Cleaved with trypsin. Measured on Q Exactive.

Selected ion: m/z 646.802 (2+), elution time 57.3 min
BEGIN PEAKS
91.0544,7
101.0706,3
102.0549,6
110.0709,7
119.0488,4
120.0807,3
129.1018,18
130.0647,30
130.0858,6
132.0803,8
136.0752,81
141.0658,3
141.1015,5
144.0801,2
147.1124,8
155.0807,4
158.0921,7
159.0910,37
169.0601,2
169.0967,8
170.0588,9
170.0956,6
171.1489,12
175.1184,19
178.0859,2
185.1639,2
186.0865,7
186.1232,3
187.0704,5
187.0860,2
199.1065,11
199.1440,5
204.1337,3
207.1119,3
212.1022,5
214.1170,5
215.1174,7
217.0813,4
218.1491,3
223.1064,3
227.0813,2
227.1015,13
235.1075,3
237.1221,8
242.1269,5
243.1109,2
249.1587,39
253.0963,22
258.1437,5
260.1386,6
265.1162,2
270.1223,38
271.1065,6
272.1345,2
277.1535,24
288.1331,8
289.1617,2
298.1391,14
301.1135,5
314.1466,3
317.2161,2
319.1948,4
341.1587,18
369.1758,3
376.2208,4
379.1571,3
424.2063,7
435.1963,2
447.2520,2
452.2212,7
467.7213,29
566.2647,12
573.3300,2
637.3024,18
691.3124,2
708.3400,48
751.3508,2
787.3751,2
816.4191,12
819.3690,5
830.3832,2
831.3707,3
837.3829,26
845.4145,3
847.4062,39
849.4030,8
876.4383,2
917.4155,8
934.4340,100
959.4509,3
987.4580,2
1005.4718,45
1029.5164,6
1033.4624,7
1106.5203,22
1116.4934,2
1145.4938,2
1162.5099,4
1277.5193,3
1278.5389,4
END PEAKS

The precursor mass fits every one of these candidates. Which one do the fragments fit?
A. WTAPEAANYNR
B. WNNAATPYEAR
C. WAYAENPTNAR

WTAPEAANYNR, candidate A.

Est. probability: 0.99
Matched peaks: imm(E) (102.0549), imm(Y) (136.0752), internal AP-28 (141.1015), y1-17 (158.0921), imm(W) (159.0910), internal AP (169.0967), y1 (175.1184), internal AN (186.0865), internal PE-28 (199.1065), internal PE (227.1015), a2 (260.1386), b2-18 (270.1223), y2-17 (272.1345), b2 (288.1331), y2 (289.1617), internal APE (298.1391), b3-18 (341.1587), internal APEA (369.1758), y3-17 (435.1963), y3 (452.2212), y8(2+) (467.7213), y4 (566.2647), y5 (637.3024), y6-17 (691.3124), y6 (708.3400), y7-18 (819.3690), y7 (837.3829), y8-17 (917.4155), y8 (934.4340), y9-18 (987.4580), y9 (1005.4718), y10 (1106.5203)